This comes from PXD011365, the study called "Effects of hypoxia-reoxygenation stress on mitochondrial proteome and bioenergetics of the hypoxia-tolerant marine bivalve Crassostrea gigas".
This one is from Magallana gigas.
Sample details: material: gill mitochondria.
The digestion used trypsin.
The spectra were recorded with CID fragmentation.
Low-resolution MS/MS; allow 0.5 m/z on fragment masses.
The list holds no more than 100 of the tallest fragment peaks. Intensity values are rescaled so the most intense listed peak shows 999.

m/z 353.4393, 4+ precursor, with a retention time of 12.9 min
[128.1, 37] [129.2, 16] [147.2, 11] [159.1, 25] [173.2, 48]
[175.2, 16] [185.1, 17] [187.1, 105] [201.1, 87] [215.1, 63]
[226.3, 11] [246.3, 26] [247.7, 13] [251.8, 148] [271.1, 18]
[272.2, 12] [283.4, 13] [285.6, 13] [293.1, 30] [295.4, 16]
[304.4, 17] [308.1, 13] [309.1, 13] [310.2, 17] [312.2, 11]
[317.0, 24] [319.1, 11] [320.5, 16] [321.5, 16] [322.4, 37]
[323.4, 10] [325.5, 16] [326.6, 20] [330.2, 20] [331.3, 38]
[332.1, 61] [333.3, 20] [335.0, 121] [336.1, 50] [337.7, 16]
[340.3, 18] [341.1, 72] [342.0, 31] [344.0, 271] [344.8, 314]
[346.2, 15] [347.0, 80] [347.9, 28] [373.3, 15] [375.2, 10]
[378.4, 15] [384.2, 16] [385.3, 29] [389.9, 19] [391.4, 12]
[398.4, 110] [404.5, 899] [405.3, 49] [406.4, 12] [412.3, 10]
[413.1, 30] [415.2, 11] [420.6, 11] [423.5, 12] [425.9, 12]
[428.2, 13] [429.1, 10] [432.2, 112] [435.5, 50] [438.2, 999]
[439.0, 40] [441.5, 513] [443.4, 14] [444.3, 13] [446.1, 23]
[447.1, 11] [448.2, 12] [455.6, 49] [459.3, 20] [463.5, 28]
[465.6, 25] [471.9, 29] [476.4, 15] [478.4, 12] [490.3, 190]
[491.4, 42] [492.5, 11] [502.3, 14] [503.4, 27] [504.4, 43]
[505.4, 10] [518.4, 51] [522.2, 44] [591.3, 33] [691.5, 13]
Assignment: VTGDLTGKHPTER (prob. 99%)
Modified residues: none; Calculated mass: 1409.7263 Da; Matched intensity: 45%; Backbone bonds with an ion: 5 of 12; Measured neutral mass: 1409.728 Da
Ion assignments: y12^3+ 438.2, y11^3+ 404.5, y4^2+ 251.8, y12-18^3+ 432.2, y11-18^3+ 398.4, b4^2+ 187.1, b2 201.1, y9^3+ 347.0, a2 173.2, y8^2+ 463.5